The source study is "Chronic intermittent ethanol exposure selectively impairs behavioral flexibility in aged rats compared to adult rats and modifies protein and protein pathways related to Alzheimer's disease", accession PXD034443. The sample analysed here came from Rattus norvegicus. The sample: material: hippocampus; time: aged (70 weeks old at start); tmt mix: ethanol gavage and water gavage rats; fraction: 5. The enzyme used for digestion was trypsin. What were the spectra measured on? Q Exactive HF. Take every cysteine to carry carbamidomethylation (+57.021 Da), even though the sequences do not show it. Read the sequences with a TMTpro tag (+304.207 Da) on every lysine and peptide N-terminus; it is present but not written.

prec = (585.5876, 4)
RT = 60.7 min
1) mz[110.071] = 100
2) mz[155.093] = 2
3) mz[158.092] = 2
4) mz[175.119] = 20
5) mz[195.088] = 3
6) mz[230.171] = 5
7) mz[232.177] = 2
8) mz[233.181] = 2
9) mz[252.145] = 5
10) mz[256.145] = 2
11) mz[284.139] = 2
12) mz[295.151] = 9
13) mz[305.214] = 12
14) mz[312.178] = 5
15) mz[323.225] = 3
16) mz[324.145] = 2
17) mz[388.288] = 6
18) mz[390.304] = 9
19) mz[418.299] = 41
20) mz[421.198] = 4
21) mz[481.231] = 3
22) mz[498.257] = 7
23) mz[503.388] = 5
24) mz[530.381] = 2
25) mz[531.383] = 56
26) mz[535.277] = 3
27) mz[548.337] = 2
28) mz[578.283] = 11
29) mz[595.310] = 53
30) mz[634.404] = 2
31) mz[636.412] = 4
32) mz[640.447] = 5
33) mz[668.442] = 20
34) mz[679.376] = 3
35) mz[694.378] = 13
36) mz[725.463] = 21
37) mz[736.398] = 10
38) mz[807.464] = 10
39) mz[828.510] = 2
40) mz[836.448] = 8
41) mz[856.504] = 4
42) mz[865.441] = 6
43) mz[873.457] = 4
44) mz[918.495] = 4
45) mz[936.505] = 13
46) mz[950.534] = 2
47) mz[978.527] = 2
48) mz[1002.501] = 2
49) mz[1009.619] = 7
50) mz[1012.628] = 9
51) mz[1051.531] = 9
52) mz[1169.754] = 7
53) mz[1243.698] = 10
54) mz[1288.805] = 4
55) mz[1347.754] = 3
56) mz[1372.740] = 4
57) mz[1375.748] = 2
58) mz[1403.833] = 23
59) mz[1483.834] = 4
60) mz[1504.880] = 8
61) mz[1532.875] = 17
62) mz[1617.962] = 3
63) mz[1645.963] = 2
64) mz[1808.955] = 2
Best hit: LLHGMKDEIVPWHR
Confidence: secure
PTMs: only the fixed ones | Chemical formula: C95[13C]14H173N25[15N]4O25S | Precursor error: -0.7 ppm | Bond coverage: 13 of 13 | Observed mass: 2338.321 Da | Order taken from the database: none
Fragment matches:
- 110.071: immonium H
- 158.092: y1-17
- 175.119: y1
- 195.088: internal HG
- 256.145: internal PW-28
- 284.139: internal PW
- 295.151: y2-17
- 305.214: whole tag
- 312.178: y2
- 324.145: internal WH
- 390.304: a1
- 418.299: b1
- 421.198: internal PWH
- 481.231: y3-17
- 498.257: y3
- 503.388: a2
- 531.383: b2
- 548.337: internal KD
- 578.283: y4-17
- 595.310: y4
- 640.447: a3
- 668.442: b3
- 679.376: internal MKD
- 694.378: y5
- 725.463: b4
- 736.398: internal GMKD
- 807.464: y6
- 828.510: a5
- 836.448: y11^2
- 856.504: b5
- 918.495: y7-18
- 936.505: y7
- 1051.531: y8
- 1288.805: b6
- 1403.833: b7
- 1483.834: y9
- 1504.880: a8
- 1532.875: b8
- 1617.962: a9
- 1645.963: b9
- 1808.955: y12